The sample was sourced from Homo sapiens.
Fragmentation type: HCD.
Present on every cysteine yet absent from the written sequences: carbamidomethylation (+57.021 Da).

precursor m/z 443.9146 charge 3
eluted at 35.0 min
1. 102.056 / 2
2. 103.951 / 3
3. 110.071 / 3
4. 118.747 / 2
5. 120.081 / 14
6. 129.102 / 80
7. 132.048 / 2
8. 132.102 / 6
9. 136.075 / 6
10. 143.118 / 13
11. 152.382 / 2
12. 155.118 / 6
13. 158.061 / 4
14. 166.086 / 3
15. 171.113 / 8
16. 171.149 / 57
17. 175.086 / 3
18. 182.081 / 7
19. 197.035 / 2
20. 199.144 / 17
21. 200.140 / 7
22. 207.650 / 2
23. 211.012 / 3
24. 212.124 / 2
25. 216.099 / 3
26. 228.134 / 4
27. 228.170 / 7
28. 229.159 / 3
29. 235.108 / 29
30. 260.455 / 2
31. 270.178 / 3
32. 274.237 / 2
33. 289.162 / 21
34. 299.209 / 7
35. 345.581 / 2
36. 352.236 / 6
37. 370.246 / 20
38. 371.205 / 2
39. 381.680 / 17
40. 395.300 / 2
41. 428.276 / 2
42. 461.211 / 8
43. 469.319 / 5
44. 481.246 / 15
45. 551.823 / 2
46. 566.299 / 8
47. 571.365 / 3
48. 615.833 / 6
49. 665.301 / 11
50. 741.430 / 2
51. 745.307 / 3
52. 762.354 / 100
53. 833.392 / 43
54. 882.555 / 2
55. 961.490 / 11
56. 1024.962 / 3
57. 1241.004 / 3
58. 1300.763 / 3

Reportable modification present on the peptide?
Nope.

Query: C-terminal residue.
R (arginine).

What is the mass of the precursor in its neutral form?
The expression (m/z − 1.00728) × 3 evaluates to 1328.722 Da.

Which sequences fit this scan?
VVAVKAPGFGDNR, very strong

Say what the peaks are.
immonium F = 120.081, internal-VA-CO = 143.118, internal-VA = 171.113, a(2)+ = 171.149, b(2)+ = 199.144, internal-KA = 200.140, internal-VK = 228.170, y(2)+ = 289.162, internal-AVK = 299.209, internal-AVKA = 370.246, y(7)++ = 381.680, y(4)+ = 461.211, y(9)++ = 481.246, y(11)++ = 566.299, y(12)++ = 615.833, y(6)+ = 665.301, y(7)+ = 762.354, y(8)+ = 833.392, y(9)+ = 961.490